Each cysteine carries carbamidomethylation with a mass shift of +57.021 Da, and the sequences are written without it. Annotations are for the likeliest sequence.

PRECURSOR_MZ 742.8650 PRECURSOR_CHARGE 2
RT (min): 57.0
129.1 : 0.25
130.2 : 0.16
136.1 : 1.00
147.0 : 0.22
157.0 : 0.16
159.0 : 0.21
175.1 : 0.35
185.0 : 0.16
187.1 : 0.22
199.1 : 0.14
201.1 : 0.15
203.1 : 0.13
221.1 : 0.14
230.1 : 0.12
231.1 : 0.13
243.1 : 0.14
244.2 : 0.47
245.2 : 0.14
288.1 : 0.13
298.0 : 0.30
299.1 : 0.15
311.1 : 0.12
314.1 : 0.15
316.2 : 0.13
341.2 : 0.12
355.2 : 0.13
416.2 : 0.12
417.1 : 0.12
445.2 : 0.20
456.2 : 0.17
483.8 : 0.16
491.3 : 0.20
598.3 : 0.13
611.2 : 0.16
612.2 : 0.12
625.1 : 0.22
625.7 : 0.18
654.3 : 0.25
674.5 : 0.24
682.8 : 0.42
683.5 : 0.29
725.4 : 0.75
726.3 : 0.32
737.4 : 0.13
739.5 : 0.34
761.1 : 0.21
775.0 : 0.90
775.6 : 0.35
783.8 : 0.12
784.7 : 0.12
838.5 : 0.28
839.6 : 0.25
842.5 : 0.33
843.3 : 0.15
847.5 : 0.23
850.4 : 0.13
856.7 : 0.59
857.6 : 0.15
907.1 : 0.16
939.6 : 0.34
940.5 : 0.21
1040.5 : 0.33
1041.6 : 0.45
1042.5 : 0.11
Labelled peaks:
136.1  immonium Y
157.0  y1-H2O
175.1  a2 or y1
185.0  b2-H2O
203.1  b2
244.2  y2-H2O
288.1  a3
316.2  b3
445.2  b4
491.3  y4
654.3  y5
725.4  y6
726.3  y6 13C
838.5  y7
939.6  y8
940.5  y8 13C
1040.5  y9
Sequence: DSLETTIAYTQSR
Estimated confidence: almost certain, 99%
Calculated mass: 1483.7155 Da; Share of listed intensity explained: 35%; Protein: Acyl CoA dehydrogenase (MSMEI_6506, I7GBF0); Position in protein: 268-280; Species: Mycolicibacterium smegmatis; Observed mass: 1483.715 Da; Order taken from the database: D1-S2, T10-R13

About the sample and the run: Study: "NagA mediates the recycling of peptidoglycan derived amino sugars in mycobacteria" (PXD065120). The biological source of the sample is Mycolicibacterium smegmatis. Digestion protease: trypsin. Measured on Orbitrap Fusion. MS2 resolution: low (0.5 m/z tolerance).